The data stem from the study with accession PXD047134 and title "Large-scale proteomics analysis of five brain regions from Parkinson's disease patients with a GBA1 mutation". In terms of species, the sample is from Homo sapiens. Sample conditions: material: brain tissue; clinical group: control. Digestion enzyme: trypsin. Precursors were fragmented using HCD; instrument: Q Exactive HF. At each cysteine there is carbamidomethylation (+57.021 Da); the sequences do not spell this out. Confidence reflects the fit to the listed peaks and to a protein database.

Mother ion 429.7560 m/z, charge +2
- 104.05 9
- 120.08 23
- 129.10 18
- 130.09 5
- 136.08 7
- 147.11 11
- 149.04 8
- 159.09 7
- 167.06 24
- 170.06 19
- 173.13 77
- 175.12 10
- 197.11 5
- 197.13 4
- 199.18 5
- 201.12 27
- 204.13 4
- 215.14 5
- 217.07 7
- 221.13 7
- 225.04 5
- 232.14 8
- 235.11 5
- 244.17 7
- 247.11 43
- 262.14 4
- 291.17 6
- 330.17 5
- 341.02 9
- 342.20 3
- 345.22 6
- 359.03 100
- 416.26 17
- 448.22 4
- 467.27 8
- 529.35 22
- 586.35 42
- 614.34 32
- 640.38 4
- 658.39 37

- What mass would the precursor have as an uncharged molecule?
  A neutral mass of 857.497 Da follows from (m/z − 1.00728) × 2.

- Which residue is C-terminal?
  Arginine [R].

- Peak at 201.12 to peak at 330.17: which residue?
  The gap is 129.05, which matches glutamate (E), residue mass 129.04.

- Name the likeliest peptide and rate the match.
  SLELAIGR (confidence 99%)

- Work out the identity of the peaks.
  y1 175.12, y2 232.14, y3 345.22, y4 416.26, y5 529.35, y6 658.39, b2 201.12, b3 330.17, y6-18 640.38, a2 173.13

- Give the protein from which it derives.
  Cytoplasmic FMR1-interacting protein 1 (CYFIP1, Q7L576), residues 779 to 786.

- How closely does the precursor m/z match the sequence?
  Using the theoretical m/z of 429.7558, one obtains an error of +0.4 ppm.

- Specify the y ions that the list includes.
  y1, y2, y3, y4, y5 and y6.